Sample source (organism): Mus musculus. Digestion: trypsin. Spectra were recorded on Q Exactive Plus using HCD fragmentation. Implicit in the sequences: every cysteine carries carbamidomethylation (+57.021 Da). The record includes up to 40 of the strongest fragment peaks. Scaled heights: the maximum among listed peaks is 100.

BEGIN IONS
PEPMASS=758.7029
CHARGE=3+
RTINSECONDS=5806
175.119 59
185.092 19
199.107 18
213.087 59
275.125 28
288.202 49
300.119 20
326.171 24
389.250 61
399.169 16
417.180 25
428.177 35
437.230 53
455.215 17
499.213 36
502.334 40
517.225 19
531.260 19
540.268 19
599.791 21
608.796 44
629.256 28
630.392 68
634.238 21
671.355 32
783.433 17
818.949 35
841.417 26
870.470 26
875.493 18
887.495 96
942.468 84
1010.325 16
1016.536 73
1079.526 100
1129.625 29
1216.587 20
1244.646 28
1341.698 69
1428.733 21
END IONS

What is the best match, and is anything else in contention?
ETTGGAPTMSPDLEQEQLTIR
Probability correct: 0.99
Other possibilities: nothing close

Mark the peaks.
m/z 175.119: y1
m/z 185.092: internal SP
m/z 199.107: internal PT
m/z 213.087: b2-H2O
m/z 288.202: y2
m/z 300.119: internal SPD
m/z 326.171: internal PDL
m/z 389.250: y3
m/z 417.180: internal PTMS
m/z 428.177: b5-H2O
m/z 455.215: internal PDLE
m/z 499.213: b6-H2O
m/z 502.334: y4
m/z 517.225: b6
m/z 629.256: internal PTMSPD
m/z 630.392: y5
m/z 671.355: y11 2+
m/z 870.470: y7-NH3
m/z 887.495: y7
m/z 1016.536: y8
m/z 1129.625: y9
m/z 1244.646: y10
m/z 1341.698: y11
m/z 1428.733: y12

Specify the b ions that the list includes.
b6.

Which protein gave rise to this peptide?
Reticulon-3 (Rtn3, Q9ES97), residues 664 to 684.

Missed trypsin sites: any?
There are none.